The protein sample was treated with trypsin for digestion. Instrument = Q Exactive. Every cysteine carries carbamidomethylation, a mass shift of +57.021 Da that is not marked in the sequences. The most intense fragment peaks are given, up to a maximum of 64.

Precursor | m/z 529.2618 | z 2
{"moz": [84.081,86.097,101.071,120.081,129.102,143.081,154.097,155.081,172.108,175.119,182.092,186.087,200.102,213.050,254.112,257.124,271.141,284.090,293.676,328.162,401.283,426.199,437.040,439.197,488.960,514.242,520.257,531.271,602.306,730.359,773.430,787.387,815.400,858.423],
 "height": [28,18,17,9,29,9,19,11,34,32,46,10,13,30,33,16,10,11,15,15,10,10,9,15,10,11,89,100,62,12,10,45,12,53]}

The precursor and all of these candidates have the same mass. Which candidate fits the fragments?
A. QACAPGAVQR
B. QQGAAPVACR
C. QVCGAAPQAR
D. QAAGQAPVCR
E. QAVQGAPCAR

QAAGQAPVCR, candidate D. Totals of matched b and y ions: 3 for A, 3 for B, 1 for C, 9 for D and 3 for E.

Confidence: confident
Peak identities: 175.119 -> y1, 531.271 -> y4, 602.306 -> y5, 730.359 -> y6, 787.387 -> y7, 858.423 -> y8, 200.102 -> b2, 271.141 -> b3, 328.162 -> b4, 514.242 -> y4-NH3, 182.092 -> b2-H2O, 254.112 -> b3-NH3, 439.197 -> b5-NH3, 101.071 -> a1, 172.108 -> a2, 520.257 -> precursor-H2O++, 143.081 -> int AA, 186.087 -> int GQ, 257.124 -> int AGQ